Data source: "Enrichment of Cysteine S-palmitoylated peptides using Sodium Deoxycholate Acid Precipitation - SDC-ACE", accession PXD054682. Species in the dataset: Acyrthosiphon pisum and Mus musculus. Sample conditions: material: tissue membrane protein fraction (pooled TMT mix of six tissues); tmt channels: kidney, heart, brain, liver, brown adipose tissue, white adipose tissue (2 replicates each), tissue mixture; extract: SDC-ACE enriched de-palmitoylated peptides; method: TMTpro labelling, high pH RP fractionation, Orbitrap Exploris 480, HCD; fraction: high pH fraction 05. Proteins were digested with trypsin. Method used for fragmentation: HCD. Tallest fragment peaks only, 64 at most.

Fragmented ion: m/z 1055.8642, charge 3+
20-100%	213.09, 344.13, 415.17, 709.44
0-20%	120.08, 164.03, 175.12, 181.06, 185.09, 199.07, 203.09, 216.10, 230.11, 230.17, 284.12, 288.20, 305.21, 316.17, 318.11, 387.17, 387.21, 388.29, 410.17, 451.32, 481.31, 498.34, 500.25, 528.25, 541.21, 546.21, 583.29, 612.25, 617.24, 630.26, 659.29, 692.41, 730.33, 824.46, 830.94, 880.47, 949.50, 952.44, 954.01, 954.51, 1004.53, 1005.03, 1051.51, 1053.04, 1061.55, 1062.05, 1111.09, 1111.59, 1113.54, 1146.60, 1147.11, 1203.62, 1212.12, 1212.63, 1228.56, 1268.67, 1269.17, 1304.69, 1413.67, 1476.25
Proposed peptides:
#1 SQPDMAIMAVNTFVK(tmtpro)DC(cam)EDPNPLIR: 0.99
PTMs: a TMTpro tag on K15 and carbamidomethylation on C17; Monoisotopic mass: 3164.5629 Da; Precursor error: +2.5 ppm; Cleavages seen: 17 of 24; Protein match: AP-1 complex subunit beta-1 (Ap1b1, O35643); Protein positions: 79-103
Identified fragments:
120.08 → F immonium
175.12 → y_1
185.09 → internal-PD-CO
199.07 → b_2-NH3
203.09 → internal-MA
213.09 → internal-PD
216.10 → b_2
288.20 → y_2
305.21 → cleaved tag
316.17 → internal-MAI
318.11 → internal-DMA
344.13 → internal-PDM
387.21 → internal-AIMA
410.17 → b_4-H2O
415.17 → internal-PDMA
481.31 → y_4-NH3
498.34 → y_4
528.25 → internal-PDMAI
541.21 → b_5-H2O
612.25 → b_6-H2O
630.26 → b_6
659.29 → internal-PDMAIM
692.41 → y_6-NH3
709.44 → y_6
824.46 → y_7
830.94 → y_11++
880.47 → y_12++
954.01 → y_13++
954.51 → y_13++ isotope
1004.53 → y_14++
1005.03 → y_14++ isotope
1053.04 → y_15-NH3++
1061.55 → y_15++
1062.05 → y_15++ isotope
1111.09 → y_16++
1111.59 → y_16++ isotope
1113.54 → y_9
1146.60 → y_17++
1147.11 → y_17++ isotope
1203.62 → y_18-NH3++
1212.12 → y_18++
1212.63 → y_18++ isotope
1228.56 → y_10
1268.67 → y_19++
1269.17 → y_19++ isotope